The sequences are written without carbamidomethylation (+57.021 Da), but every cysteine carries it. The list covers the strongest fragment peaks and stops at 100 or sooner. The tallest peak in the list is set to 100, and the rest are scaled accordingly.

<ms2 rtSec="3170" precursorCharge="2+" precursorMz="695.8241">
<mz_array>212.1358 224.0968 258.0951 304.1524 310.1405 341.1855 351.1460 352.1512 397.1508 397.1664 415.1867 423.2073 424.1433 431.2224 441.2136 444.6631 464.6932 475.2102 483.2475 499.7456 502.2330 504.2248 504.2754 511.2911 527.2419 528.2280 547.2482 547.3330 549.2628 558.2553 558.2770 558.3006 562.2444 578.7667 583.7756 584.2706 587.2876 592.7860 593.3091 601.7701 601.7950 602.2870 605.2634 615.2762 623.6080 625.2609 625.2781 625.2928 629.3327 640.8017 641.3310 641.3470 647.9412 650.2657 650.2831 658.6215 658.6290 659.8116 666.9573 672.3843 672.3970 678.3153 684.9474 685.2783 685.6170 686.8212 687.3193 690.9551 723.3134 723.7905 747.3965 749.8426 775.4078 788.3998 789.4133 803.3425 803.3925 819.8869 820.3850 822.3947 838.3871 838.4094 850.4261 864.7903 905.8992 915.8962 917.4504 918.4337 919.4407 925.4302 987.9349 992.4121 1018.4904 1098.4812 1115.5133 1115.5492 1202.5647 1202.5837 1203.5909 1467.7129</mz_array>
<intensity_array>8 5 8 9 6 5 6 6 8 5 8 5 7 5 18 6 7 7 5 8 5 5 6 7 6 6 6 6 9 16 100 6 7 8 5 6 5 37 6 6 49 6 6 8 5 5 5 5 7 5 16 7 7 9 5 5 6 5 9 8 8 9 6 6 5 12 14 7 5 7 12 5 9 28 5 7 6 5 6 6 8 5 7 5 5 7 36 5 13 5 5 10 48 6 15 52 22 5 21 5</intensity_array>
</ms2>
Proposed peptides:
  GMSPTEFISYMK (firm)
Molecular formula: C62H95N13O19S2
Intensity explained: 43%
Bonds covered: 7 of 11
Source protein: ATP citrate synthase (NEF87_000072, A0ABY6HJT3)
Protein's organism: Candidatus Lokiarchaeum
Measured neutral mass: 1389.634 Da
Residues whose order the peaks leave open: G1-M2, I8-S9, Y10-K12
Peak labels: y3 = 441.2136; y5 = 641.3310; y6 = 788.3998; y7 = 917.4504; y8 = 1018.4904; y9 = 1115.5492; y9++ = 558.2770; y10 = 1202.5837; y10++ = 601.7950; y3-H2O = 423.2073; y9-H2O++ = 549.2628; y10-H2O++ = 592.7860; b3-H2O = 258.0951; precursor-H2O++ = 686.8212; precursor-NH3++ = 687.3193; int. SPTE = 415.1867

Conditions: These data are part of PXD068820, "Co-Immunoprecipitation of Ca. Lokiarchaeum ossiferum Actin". Organism of origin: Candidatus Lokiarchaeum ossiferum. The study asks which proteins interact with the archaeal actin homologue (Lokiactin) in the Asgard archaeon Candidatus Lokiarchaeum ossiferum, as part of work on actin-dependent protrusion dynamics and crawling motility. Formaldehyde-crosslinked enrichment cultures were lysed, and Lokiactin complexes were immunoprecipitated with an anti-Lokiactin antibody, with IgG beads as the negative control, in replicate pull-downs. Sample details: material: formaldehyde-crosslinked cell lysate; treatment: IgG beads (control); extract: immunoprecipitation, on-bead digest. The enzyme used for digestion was trypsin. Run on timsTOF HT.